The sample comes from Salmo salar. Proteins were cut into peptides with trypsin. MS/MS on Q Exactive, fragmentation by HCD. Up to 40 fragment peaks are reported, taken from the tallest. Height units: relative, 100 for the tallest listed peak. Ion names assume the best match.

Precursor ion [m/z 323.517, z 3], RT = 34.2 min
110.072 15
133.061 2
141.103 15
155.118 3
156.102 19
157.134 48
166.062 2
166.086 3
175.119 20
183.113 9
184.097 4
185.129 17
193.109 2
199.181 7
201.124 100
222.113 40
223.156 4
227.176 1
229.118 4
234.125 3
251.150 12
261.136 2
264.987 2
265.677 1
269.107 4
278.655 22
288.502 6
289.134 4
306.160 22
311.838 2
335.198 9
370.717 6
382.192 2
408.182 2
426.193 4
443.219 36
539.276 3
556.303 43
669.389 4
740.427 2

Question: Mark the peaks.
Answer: [(175.119, "y1"), (306.160, "y2"), (443.219, "y3"), (222.113, "y3 2+"), (556.303, "y4"), (278.655, "y4 2+"), (669.389, "y5"), (335.198, "y5 2+"), (740.427, "y6"), (370.717, "y6 2+"), (229.118, "b2"), (289.134, "y2-NH3"), (426.193, "y3-NH3"), (539.276, "y4-NH3"), (201.124, "a2"), (157.134, "internal IA-CO"), (185.129, "internal IA"), (199.181, "internal LL-CO"), (223.156, "internal LH-CO"), (227.176, "internal LL"), (251.150, "internal LH"), (269.107, "internal HM"), (382.192, "internal LHM"), (110.072, "Imm-H")]

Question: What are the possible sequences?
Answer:
1. DIALLHMR, probability 99%